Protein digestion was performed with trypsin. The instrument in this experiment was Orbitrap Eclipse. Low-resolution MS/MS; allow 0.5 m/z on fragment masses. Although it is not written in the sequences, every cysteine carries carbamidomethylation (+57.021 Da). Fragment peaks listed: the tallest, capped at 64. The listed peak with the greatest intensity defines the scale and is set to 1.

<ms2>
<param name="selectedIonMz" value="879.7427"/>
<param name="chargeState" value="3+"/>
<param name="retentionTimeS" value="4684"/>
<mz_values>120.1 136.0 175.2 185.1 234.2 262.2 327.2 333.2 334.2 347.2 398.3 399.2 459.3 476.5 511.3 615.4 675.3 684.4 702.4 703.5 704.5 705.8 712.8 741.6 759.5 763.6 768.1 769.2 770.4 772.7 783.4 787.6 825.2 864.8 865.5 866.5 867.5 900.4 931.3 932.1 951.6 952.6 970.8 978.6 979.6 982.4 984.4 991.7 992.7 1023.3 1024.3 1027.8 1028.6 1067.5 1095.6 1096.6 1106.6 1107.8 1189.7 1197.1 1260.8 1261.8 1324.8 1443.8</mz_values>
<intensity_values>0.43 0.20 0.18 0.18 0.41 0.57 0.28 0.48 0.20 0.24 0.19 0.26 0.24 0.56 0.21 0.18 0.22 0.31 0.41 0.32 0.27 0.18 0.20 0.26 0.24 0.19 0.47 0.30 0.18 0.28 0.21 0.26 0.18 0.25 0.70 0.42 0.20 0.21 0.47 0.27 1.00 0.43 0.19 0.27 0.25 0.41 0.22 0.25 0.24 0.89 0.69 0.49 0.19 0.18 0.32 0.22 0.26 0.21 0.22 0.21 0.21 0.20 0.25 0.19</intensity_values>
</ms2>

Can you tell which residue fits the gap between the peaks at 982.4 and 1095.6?
Subtraction gives 113.2, which matches the residue mass of leucine or isoleucine (L/I) (113.1).

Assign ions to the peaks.
120.1 [imm(F)]; 136.0 [imm(Y)]; 175.2 [y1]; 347.2 [y3]; 476.5 [y9 2+]; 684.4 [y6]; 712.8 [b12 2+]; 783.4 [y7]; 951.6 [y9]; 952.6 [y9 13C]; 982.4 [b8]; 1067.5 [a9]; 1095.6 [b9]; 1096.6 [b9 13C]; 1443.8 [y13]

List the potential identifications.
KADM[+15.9949]IEDYLVDDDFPAVSIHGDR (0.99)

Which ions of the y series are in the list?
y1, y3, y6, y7, y9 and y13.